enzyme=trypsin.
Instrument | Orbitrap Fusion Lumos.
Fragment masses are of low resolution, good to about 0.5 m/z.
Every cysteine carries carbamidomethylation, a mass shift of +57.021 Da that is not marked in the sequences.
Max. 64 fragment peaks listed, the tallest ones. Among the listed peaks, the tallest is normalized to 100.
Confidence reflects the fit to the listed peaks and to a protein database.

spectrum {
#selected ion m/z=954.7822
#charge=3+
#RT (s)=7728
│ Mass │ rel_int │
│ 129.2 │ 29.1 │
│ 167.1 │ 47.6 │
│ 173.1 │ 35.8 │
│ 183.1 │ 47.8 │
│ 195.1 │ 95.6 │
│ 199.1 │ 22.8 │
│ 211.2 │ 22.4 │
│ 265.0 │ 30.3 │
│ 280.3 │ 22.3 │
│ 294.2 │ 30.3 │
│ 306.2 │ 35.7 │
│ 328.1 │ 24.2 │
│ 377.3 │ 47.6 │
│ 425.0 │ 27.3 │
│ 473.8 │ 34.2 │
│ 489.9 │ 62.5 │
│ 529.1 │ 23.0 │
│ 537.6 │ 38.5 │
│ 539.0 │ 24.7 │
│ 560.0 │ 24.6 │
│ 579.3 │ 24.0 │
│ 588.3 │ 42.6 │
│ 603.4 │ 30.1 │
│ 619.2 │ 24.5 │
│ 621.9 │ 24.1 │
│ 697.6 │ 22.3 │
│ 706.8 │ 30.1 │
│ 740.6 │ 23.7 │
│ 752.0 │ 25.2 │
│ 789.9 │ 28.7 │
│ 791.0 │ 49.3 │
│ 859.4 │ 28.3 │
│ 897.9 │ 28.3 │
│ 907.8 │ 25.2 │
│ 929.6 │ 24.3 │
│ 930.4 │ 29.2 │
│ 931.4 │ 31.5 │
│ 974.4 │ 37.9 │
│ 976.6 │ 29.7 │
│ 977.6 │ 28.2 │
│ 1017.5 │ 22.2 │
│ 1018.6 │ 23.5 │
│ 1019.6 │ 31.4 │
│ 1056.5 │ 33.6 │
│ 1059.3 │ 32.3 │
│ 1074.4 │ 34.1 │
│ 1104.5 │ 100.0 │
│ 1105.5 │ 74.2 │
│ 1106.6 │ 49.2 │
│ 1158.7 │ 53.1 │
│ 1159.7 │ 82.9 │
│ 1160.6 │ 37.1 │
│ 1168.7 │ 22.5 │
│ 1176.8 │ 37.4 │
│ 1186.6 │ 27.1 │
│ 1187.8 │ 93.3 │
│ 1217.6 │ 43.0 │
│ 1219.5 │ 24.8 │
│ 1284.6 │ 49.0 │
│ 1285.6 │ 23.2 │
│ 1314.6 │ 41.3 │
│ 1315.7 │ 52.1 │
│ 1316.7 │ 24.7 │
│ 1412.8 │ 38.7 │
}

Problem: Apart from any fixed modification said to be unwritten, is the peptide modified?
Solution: Yes, report phosphorylation on T3 and phosphorylation on S13.

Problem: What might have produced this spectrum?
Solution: RHT[+79.9663]IITGSQPLPS[+79.9663]PISSSNFFEMR (confidence 95%)

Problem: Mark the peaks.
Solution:
306.2 → y2
930.4 → y7
1017.5 → y8
1104.5 → y9
1217.6 → y10
1314.6 → y11
789.9 → y13++
294.2 → b2
588.3 → b4
859.4 → b7
473.8 → b8++
1074.4 → b9
1284.6 → b11
603.4 → b5-H3PO4
425.0 → b8-H3PO4++
976.6 → b9-H3PO4
1056.5 → b9-H2O
1186.6 → b11-H3PO4
1018.6 → b19-H3PO4++
129.2 → a1
537.6 → b10-H3PO4++ or b9++
1105.5 → y9 13C
1285.6 → b11 13C

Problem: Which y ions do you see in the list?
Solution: y2, y7, y8, y9, y10, y11 and y13.

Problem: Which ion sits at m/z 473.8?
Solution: The signal at m/z 473.8 is annotated b8++: the first 8 residues (RHTIITGS), charge 2+.

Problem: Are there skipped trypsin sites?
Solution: Yes: after R1 (1 in all).